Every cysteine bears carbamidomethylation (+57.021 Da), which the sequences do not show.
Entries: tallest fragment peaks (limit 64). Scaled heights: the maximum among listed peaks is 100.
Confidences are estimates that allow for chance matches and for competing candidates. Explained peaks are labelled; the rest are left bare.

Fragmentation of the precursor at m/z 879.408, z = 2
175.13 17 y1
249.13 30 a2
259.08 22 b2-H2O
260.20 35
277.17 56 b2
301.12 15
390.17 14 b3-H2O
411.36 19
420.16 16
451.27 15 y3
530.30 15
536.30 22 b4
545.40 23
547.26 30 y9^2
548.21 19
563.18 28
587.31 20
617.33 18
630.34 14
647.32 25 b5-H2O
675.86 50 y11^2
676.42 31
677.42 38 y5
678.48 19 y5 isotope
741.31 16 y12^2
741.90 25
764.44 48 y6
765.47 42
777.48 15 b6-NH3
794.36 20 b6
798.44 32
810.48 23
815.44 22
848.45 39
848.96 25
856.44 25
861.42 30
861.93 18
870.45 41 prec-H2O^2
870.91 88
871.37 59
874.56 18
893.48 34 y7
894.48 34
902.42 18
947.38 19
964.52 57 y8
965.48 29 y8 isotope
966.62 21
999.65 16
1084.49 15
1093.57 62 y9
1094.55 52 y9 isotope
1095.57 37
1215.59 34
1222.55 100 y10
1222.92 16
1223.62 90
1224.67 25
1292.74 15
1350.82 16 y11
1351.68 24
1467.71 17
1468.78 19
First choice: EFMKEEAESPEYLR (very high)
PTMs: none
Calculated mass: 1756.7978 Da
Explained intensity: 43%
Bond coverage: 10 of 13
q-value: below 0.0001
Protein's organism: Nitrosopumilus maritimus

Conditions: Taxonomy: Nitrosopumilus maritimus SCM1. Sample conditions: strain: SCM1; material: whole cells; medium: trace metal clean medium with 1 mM ammonia. Protein cleavage by trypsin. Measurements were performed with Orbitrap Fusion as the instrument. Expect fragment mass errors of up to 0.5 m/z.